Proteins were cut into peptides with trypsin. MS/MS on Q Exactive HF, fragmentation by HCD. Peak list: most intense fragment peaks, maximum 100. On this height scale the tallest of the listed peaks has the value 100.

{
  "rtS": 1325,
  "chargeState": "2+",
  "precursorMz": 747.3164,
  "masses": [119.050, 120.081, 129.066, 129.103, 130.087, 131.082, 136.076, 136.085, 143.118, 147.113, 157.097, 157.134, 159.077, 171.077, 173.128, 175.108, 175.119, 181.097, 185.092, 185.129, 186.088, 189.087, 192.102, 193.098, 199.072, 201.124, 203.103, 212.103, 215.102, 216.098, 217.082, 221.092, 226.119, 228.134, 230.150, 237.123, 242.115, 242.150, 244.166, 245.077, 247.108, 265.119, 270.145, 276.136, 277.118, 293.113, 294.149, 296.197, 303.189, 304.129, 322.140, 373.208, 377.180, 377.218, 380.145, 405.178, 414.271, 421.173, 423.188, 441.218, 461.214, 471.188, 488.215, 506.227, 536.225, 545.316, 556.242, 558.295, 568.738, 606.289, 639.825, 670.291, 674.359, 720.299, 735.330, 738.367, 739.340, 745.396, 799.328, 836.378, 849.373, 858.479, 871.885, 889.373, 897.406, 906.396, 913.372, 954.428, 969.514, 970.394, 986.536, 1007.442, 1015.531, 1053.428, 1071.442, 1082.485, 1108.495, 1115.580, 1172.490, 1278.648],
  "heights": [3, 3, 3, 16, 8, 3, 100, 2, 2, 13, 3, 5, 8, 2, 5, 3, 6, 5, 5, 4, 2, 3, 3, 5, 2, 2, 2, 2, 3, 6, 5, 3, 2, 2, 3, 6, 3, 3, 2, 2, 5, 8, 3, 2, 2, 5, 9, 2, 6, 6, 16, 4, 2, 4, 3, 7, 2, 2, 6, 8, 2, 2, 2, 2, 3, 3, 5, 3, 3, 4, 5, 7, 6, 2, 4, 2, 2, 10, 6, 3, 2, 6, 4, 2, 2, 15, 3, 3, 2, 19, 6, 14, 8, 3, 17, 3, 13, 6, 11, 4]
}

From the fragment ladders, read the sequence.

Precursor record: m/z 747.3164 | charge 2+ | neutral mass 1492.618 Da.

y series read C-terminus first; origin at water plus a proton (19.018):
y1 147.113: +128.095 = K
y2 294.149: +147.036 = M(+15.99)
y3 441.218: +147.069 = F
y4 556.242: +115.024 = D
y5 670.291: +114.049 = N
y6 799.328: +129.037 = E
y7 913.372: +114.044 = N
y8 970.394: +57.022 = G
y9 1071.442: +101.048 = T
y10 1172.490: +101.048 = T
Last y ion to MH+: 321.14 = an unread stretch

b-ion ladder, read starting at the N-terminus, from a single proton (1.007):
b2 159.077: +158.070 = a gap that may be A + S, or G + T (this step gives no order)
b3 322.140: +163.063 = Y
b4 423.188: +101.048 = T

Together the steps give (158.070 Da)YTTGNENDFM(+15.99)K, with each open stretch written as its mass.

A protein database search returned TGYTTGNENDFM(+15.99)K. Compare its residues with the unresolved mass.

158.070 = TG (calculated 158.069)
Calculated mass 1492.614 Da; observed 1492.618 Da.

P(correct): 0.99
Peak labels: 120.081 = imm(F), 129.103 = y1-H2O, 130.087 = y1-NH3, 131.082 = a2, 136.076 = imm(Y), 147.113 = y1, 159.077 = b2, 175.108 = int TT-CO, 185.092 = int TT-H2O, 193.098 = int GY-CO, 203.103 = int TT, 221.092 = int GY, 230.150 = y2-CH4SO, 237.123 = int YT-CO, 247.108 = int YT-H2O, 265.119 = int YT, 276.136 = y2-H2O, 277.118 = y2-NH3, 294.149 = y2, 304.129 = b3-H2O, 322.140 = b3, 377.218 = y3-CH4SO, 405.178 = b4-H2O, 423.188 = b4, 441.218 = y3, 506.227 = b5-H2O, 536.225 = y9++, 556.242 = y4, 606.289 = y5-CH4SO, 670.291 = y5, 735.330 = y6-CH4SO, 799.328 = y6, 849.373 = y7-CH4SO, 906.396 = y8-CH4SO, 913.372 = y7, 970.394 = y8, 1007.442 = y9-CH4SO, 1071.442 = y9, 1108.495 = y10-CH4SO, 1172.490 = y10